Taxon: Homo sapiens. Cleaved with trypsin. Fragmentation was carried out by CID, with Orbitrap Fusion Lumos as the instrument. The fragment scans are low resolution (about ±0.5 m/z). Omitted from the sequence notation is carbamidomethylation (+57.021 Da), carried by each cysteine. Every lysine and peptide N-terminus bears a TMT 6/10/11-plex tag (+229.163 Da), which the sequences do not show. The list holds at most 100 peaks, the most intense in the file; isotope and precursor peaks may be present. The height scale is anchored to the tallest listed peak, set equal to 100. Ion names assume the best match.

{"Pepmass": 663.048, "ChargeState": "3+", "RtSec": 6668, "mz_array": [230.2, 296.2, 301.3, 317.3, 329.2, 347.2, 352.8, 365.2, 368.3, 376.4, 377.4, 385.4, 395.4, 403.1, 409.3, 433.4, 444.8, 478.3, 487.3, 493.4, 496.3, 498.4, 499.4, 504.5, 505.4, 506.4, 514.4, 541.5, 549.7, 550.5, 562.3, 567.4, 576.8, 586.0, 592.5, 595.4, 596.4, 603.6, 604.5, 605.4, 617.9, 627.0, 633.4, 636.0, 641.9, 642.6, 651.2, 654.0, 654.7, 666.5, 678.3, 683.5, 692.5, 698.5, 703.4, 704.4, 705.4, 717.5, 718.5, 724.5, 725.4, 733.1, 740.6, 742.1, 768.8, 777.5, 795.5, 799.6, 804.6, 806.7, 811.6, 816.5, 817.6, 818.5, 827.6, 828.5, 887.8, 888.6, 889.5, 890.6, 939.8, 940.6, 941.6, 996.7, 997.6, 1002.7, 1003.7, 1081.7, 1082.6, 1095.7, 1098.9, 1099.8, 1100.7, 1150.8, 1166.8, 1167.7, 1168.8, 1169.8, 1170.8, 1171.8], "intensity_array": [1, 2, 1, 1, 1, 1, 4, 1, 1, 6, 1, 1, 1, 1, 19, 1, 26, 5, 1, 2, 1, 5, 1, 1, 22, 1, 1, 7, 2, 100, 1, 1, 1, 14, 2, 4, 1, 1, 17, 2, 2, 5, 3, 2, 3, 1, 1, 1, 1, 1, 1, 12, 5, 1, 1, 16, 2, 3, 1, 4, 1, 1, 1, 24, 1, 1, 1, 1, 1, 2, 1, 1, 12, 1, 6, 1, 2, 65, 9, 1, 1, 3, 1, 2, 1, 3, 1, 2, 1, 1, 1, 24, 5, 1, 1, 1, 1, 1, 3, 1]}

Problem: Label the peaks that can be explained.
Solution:
y_8^2: 550.5
b_8: 888.6
b_8^2: 444.8
b_14^2 or y_13^2: 742.1
y_8: 1099.8
y_2: 505.4
b_7^2: 409.3
y_3: 604.5
b_6: 704.4
y_9^2: 586.0
b_7: 817.6
b_13-H2O^2: 683.5
b_8 isotope: 889.5
y_8-H2O^2: 541.5
y_1: 376.4
b_13^2: 692.5
b_12-H2O^2: 627.0
y_8 isotope: 1100.7
y_4: 717.5
y_7: 1002.7
y_9: 1170.8
b_5: 633.4
b_11^2: 592.5
y_8-H2O: 1081.7
b_6 isotope: 705.4
y_3 isotope: 605.4
y_2 isotope: 506.4
b_7 isotope: 818.5
y_4 isotope: 718.5
y_7 isotope: 1003.7
y_9 isotope: 1171.8
y_1 isotope: 377.4

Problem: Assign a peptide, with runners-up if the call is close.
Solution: SMGGAAIAPPTSLVEK (confidence 0.99)

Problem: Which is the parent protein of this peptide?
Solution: Splicing factor 45 (RBM17, Q96I25), residues 169 to 184.

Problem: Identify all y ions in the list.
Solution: y1, y2, y3, y4, y7, y8 and y9.

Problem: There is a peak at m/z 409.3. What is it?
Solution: At m/z 409.3 the ion is b_7^2, which denotes the first 7 residues (SMGGAAI), charge 2+.